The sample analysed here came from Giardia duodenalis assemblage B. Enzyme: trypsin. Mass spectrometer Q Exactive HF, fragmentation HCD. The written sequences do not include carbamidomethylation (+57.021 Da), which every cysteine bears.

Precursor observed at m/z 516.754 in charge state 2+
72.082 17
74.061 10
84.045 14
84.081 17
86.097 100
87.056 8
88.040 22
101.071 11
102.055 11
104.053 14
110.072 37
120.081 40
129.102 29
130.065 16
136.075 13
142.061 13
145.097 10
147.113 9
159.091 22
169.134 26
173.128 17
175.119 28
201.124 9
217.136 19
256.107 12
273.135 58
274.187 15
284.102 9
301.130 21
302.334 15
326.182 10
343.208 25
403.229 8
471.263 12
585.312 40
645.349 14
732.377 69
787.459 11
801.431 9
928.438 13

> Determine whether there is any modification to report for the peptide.
No.

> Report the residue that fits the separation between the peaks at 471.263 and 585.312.
Gap 114.049: asparagine (N), residue mass 114.043.

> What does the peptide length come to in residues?
Residues: 8.

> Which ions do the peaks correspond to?
y1 +R at 175.12, y3 +PA at 343.21, y4 +Q at 471.26, y5 +N at 585.31, y6 +F at 732.38, b2 +NW at 301.13, y3-17 at 326.18, b2-17 at 284.10, a1 at 87.06, a2 at 273.14, imm Q-17 at 84.05, imm Q at 101.07, imm F at 120.08, imm W at 159.09

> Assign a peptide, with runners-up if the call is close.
{"NWFNQPAR": "99%"}

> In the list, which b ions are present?
b2.

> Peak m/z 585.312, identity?
The peak at m/z 585.312 comes from y5, that is, the last 5 residues (NQPAR), charge 1+.

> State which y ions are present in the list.
y1, y3, y4, y5 and y6.